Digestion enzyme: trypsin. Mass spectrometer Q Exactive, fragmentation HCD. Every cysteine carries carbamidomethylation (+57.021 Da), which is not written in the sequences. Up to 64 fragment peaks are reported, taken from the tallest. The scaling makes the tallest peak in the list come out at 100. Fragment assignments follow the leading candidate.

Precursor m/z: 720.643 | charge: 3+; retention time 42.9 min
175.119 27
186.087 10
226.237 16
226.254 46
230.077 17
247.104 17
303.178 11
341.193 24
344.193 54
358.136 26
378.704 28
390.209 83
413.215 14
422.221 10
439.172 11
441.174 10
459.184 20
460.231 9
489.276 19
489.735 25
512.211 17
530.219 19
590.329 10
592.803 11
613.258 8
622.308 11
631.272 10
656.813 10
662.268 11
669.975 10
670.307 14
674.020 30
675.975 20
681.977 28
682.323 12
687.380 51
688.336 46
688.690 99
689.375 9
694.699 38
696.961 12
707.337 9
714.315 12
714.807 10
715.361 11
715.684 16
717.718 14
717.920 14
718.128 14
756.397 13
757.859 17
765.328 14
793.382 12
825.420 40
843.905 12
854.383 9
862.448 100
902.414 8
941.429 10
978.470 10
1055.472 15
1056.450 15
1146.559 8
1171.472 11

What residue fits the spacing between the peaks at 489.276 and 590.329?
It works out to 101.053, which fits threonine (T) (residue mass 101.048).

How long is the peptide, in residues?
Peptide length = 21 residues.

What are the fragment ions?
175.119 is y1 +R; 303.178 is y2 +Q; 390.209 is y3 +S; 489.276 is y4 +V; 590.329 is y5 +T; 687.380 is y6 +P; 344.193 is y6++; 854.383 is y7 +S(+79.97); 1056.450 is y9 +DS; 1171.472 is y10 +D; 714.807 is y13++ +SGL; 765.328 is y14++ +T; 230.077 is b3 +DGG; 358.136 is b4 +Q; 459.184 is b5 +T; 530.219 is b6 +A; 631.272 is b7 +T; 756.397 is y7-H3PO4; 378.704 is y7-H3PO4++; 422.221 is y8-H3PO4++; 622.308 is y12-H3PO4++; 441.174 is b5-H2O; 512.211 is b6-H2O; 613.258 is b7-H2O; 714.315 is b8-H2O

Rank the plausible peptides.
DGGQTATTSGLDDSS(+79.97)PTVSQR, near certain

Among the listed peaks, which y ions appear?
y1, y2, y3, y4, y5, y6, y7, y9, y10, y13 and y14.

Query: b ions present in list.
b3, b4, b5, b6 and b7.

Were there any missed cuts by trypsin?
No.